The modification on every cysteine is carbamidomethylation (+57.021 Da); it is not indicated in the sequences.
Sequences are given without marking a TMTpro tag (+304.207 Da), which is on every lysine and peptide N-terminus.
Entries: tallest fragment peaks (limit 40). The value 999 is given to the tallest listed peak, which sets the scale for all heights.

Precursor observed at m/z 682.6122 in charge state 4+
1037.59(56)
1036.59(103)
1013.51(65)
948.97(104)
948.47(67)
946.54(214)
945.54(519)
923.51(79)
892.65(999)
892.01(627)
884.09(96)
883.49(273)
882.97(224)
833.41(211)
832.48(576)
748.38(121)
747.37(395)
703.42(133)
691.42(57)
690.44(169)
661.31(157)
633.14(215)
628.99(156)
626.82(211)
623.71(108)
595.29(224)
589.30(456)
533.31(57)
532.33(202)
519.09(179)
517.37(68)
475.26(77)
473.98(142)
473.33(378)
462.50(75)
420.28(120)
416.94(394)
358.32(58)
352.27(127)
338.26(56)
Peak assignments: y4 (475.26), y5 (532.33), y7 (690.44), y8 (747.37), y19^2 (892.01), y20^2 (948.97), y21^2 (1013.51), b1 (420.28), b2 (517.37), b3 (703.42), b3^2 (352.27), b4 (832.48), b4^2 (416.94), b5 (945.54), b5^2 (473.33), b8^2 (628.99), y19-H2O^2 (882.97), y5 iso1 (533.31), y7 iso1 (691.42), y8 iso1 (748.38), b4 iso1 (833.41), b5 iso1 (946.54)
Ranking: {"DPWELPDVSGLVVGVLGGTGDQGR": 0.90}
PTMs: only the fixed ones; Calculated mass: 2726.4200 Da; Precursor mass error: -0.1 ppm; Share of listed intensity explained: 58%; Neutral mass: 2726.420 Da; Residues whose order the peaks leave open: P6-V8, S9-L16, G18-T19, D21-R24

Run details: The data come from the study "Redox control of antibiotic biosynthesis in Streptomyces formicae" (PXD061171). Source organism: Streptomyces formicae. Recorded for this sample: material: whole-cell biomass; medium: SFM agar; time: 5 days growth. Digestion enzyme: trypsin. The measurements used Orbitrap Eclipse as the mass spectrometer and CID for fragmentation. The fragment scans are low resolution (about ±0.5 m/z).